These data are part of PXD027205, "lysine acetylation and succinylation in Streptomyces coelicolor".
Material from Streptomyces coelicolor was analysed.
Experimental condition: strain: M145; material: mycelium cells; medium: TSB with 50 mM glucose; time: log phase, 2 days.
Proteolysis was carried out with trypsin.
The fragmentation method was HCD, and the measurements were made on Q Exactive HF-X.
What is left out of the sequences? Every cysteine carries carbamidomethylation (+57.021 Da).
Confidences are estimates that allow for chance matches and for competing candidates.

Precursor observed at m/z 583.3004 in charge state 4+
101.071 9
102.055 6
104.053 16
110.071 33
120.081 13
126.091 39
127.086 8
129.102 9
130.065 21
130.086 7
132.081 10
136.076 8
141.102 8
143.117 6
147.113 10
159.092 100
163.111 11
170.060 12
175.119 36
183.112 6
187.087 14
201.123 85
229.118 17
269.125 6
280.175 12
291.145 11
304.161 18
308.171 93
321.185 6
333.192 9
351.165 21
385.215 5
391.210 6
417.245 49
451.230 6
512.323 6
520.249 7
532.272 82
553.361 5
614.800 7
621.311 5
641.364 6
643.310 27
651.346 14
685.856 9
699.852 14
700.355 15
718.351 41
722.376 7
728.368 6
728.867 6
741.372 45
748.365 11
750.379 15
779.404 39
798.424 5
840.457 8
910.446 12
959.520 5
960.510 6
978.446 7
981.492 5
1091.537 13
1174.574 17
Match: K(+42.01)HPDLDITEHGLTLWDLER (secure)
Modified residues: acetylation on K1
Elemental formula: C104H160N28O33
Calculated mass: 2329.1703 Da
Mass error: +1.0 ppm
Matched intensity: 69%
Bonds covered: 13 of 18
Neutral mass: 2329.172 Da
Order taken from the database: K1-H2, P3-D4, L5-D6, I7-E9
Identified fragments: 159.09 = imm W, 308.17 = b2+, 201.12 = internal DL-CO, 532.27 = y4+, 417.25 = y3+, 741.37 = b13-H2O++, 718.35 = y5+, 126.09 = imm K(ac)-NH3, 175.12 = y1+, 110.07 = imm H, 643.31 = b11++, 351.17 = y5-NH3++, 304.16 = y2+, 229.12 = internal DL, 700.36 = b12++ isotope, 750.38 = b13++, 699.85 = b12++, 1091.54 = b9+, 280.18 = a2+, 748.37 = b6+, 291.15 = b2-NH3+, 520.25 = b4+, 614.80 = b10++, 102.06 = imm E, 143.12 = a1+